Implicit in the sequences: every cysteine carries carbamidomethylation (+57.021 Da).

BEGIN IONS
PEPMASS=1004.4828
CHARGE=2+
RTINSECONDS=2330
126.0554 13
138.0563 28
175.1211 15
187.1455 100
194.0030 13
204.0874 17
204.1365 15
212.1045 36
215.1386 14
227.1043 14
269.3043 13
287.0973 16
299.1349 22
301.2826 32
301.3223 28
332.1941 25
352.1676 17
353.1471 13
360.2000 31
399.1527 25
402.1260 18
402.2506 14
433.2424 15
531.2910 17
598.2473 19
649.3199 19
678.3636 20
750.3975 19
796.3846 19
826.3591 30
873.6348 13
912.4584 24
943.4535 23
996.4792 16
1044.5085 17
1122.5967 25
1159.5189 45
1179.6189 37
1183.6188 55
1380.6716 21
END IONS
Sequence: PNSAEESNGPIYAFENLR
P(correct): 0.99
Intensity explained: 27%
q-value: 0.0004
Protein's organism: Homo sapiens
Residues whose order the peaks leave open: P1-N2, A4-E6, S7-N8, P10-I11, Y12-A13, N16-L17
Fragment annotation:
- y1, 175.1211
- b2, 212.1045
- b3, 299.1349
- b4-H2O, 352.1676
- b4-NH3, 353.1471
- y3, 402.2506
- y4, 531.2910
- y5, 678.3636
- y7, 912.4584
- y9, 1122.5967
- y10, 1179.6189
- y12, 1380.6716

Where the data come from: organism=Homo sapiens. Recorded for this sample: material: explant culture medium; clinical group: normal (Collins grade 0-1); treatment: mechanical injury + TNF-alpha/IL-6/sIL-6R; dose: 60% strain impact; 25 ng/mL TNF-alpha + 50 ng/mL IL-6 + 250 ng/mL sIL-6R; time: pooled medium days 3-21; medium: low-glucose phenol red-free DMEM. Protein digestion was performed with trypsin. How were the spectra acquired? On Q Exactive HF-X, using HCD.